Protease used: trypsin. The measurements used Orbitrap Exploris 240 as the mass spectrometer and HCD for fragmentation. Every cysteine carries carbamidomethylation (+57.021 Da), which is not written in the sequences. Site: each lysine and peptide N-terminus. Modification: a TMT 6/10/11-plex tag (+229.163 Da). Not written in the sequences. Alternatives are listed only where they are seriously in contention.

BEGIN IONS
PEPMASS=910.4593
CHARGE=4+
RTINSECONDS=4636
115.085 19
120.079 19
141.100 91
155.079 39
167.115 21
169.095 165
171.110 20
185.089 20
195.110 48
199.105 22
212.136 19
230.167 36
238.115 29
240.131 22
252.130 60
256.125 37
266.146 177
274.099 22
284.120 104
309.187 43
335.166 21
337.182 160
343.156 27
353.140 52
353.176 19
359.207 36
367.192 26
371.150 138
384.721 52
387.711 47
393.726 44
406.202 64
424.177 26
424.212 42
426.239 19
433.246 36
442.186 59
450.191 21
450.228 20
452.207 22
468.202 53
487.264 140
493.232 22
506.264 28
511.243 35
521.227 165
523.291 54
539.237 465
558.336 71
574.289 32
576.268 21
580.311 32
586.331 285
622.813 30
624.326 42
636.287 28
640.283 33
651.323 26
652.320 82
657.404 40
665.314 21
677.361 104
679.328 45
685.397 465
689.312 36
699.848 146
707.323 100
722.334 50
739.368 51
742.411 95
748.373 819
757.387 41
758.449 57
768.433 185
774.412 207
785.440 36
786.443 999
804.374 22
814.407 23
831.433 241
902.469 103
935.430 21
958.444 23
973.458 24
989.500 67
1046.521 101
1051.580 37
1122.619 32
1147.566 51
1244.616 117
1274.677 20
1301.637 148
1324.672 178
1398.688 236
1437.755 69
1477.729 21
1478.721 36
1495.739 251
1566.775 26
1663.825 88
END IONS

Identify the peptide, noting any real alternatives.
EQVVTPPAASDIPADSPAPAPPGPTGSAGPPGPPGPR
ID confidence: 99%

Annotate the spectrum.
141.10 int(PA-CO), 155.08 int(PG), 167.12 int(PP-CO), 169.10 int(PA), 171.11 int(TP-CO), 185.09 int(SP), 195.11 int(PP), 199.11 int(TP), 230.17 cleaved tag, 238.12 int(SPA-H2O), 240.13 int(PAA), 252.13 int(PPG), 256.13 int(SPA), 266.15 int(PPA), 274.10 int(ASD), 284.12 int(PAD), 337.18 int(PPAA), 343.16 int(PTGS), 353.18 int(SPAP), 359.21 b1, 367.19 int(TPPA), 371.15 int(PADS), 387.71 y8++, 406.20 int(PGPPG), 424.21 int(PPAAS), 426.24 y4, 442.19 int(PAASD), 450.23 int(PPGPT), 468.20 int(PADSP), 487.26 b2, 506.26 y5-NH3, 523.29 y5, 539.24 int(PPAASD), 558.34 a3, 574.29 y13++, 580.31 y6, 586.33 b3, 622.81 y14++, 651.32 y15++, 657.40 a4, 677.36 y7, 685.40 b4, 699.85 y16++, 739.37 y17-H2O++, 748.37 y17++, 757.39 y8-NH3, 758.45 a5, 768.43 b5-H2O, 774.41 y8, 786.44 b5, 814.41 y9-NH3, 831.43 y9, 902.47 y10, 989.50 y11, 1046.52 y12, 1051.58 b8, 1122.62 b9, 1147.57 y13, 1244.62 y14, 1301.64 y15, 1324.67 b11, 1398.69 y16, 1437.76 b12, 1478.72 y17-NH3, 1495.74 y17, 1566.78 y18, 1663.83 y19

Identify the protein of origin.
SH3-containing GRB2-like protein 3-interacting protein 1 (Sgip1, Q8VD37), residues 331 to 367.

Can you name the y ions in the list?
y4, y5, y6, y7, y8, y9, y10, y11, y12, y13, y14, y15, y16, y17, y18 and y19.

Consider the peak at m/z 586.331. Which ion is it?
m/z 586.331 corresponds to b3, i.e. the first 3 residues (EQV), charge 1+.